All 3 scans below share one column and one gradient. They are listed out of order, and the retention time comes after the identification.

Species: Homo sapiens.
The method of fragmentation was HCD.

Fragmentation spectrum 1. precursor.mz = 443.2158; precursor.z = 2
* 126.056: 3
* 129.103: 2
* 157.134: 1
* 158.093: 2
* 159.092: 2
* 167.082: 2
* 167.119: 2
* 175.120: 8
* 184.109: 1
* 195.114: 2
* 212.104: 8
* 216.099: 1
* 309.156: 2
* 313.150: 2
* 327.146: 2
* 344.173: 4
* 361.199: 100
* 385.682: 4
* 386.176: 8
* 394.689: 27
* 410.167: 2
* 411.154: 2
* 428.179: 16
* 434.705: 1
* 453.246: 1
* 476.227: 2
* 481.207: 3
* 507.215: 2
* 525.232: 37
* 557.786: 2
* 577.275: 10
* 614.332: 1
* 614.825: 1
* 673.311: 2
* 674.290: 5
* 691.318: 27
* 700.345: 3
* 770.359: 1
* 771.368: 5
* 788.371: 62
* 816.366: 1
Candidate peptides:
1. PPNTDWR (99%)
Assignments:
158.093 y1-NH3
159.092 immonium W
167.119 a2
175.120 y1
184.109 internal PN-CO
195.114 b2
212.104 internal PN
216.099 internal NT
309.156 b3
313.150 internal PNT
344.173 y2-NH3
361.199 y2
385.682 y6-H2O^2
386.176 y6-NH3^2
394.689 y6^2
428.179 internal PNTD
434.705 p-NH3^2
476.227 y3
525.232 b5
577.275 y4
673.311 y5-H2O
674.290 y5-NH3
691.318 y5
770.359 y6-H2O
788.371 y6
Elution time: 25.3 minutes

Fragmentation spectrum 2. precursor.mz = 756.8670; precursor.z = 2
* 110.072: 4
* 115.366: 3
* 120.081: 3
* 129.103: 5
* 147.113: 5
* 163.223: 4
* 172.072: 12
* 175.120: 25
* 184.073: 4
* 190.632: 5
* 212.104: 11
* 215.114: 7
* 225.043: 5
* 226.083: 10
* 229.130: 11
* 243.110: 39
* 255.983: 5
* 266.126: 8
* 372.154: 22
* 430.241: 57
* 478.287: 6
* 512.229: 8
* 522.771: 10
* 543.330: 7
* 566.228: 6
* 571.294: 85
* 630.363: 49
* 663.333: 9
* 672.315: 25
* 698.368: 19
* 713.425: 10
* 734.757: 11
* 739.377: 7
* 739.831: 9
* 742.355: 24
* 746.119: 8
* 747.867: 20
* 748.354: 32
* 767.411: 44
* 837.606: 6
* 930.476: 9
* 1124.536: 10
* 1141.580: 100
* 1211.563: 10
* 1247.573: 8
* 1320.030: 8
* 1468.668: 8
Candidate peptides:
1. NGAEPNYHSLPSAR (99%)
Assignments:
110.072 immonium H
172.072 b2
175.120 y1
212.104 internal PN
215.114 a3
226.083 b3-NH3
229.130 y2-NH3
243.110 b3
372.154 b4
430.241 y4
512.229 internal PNYH
522.771 y9^2
543.330 y5
566.228 b6-NH3
571.294 y10^2
630.363 y6
747.867 p-H2O^2
748.354 p-NH3^2
767.411 y7
930.476 y8
1124.536 y10-NH3
1141.580 y10
Elution time: 31.7 minutes

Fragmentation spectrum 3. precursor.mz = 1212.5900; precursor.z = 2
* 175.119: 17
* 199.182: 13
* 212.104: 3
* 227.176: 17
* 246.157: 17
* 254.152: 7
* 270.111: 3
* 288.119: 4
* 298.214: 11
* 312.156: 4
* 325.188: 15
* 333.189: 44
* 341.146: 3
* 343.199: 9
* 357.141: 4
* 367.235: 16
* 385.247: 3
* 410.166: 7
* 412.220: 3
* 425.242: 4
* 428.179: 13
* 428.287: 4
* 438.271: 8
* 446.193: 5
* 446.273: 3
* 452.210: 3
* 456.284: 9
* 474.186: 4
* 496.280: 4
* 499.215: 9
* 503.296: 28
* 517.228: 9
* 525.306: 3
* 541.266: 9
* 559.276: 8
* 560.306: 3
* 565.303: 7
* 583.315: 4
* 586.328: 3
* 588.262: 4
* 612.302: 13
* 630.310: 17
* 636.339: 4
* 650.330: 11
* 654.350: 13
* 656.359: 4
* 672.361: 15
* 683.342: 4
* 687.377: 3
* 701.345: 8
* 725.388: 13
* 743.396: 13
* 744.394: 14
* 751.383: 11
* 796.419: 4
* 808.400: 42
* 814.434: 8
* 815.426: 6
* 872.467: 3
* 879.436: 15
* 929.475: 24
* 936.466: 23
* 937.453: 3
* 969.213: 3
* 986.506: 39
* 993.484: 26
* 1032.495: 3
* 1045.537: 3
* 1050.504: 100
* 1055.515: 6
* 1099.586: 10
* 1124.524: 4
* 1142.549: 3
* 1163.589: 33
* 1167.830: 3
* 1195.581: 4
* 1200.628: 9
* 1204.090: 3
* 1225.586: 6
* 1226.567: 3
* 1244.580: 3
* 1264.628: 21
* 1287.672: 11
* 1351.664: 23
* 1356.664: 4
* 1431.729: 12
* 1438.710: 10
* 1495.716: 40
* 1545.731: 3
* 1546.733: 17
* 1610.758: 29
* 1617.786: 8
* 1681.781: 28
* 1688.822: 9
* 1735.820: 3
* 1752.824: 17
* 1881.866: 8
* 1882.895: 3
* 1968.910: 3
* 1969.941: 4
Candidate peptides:
1. ILASASEAADGSSTLGGGAGTM(ox)GLSAR (99%)
Assignments:
175.119 y1
199.182 a2
227.176 b2
246.157 y2
270.111 internal ASE-H2O
288.119 internal ASE
298.214 b3
333.189 y3
343.199 internal LASA
367.235 b4-H2O
385.247 b4
428.287 a5
438.271 b5-H2O
446.273 y4
456.284 b5
503.296 y5
525.306 b6-H2O
650.330 y6
654.350 b7-H2O
672.361 b7
687.377 y7-CH4SO
725.388 b8-H2O
743.396 b8
751.383 y7
796.419 b9-H2O
808.400 y8
814.434 b9
872.467 y10-CH4SO
879.436 y9
929.475 b10
936.466 y10
986.506 y12-CH4SO
993.484 y11
1032.495 y12-H2O
1050.504 y12
1055.515 b12-H2O
1099.586 y13-CH4SO
1142.549 b13-H2O
1163.589 y13
1204.090 p-NH3^2
1264.628 y14
1287.672 y15-CH4SO
1351.664 y15
1356.664 b15-H2O
1431.729 y17-CH4SO
1438.710 y16
1495.716 y17
1545.731 b18
1610.758 y18
1617.786 y19-CH4SO
1681.781 y19
1688.822 y20-CH4SO
1735.820 y20-NH3
1752.824 y20
1881.866 y21
1968.910 y22
Elution time: 37.5 minutes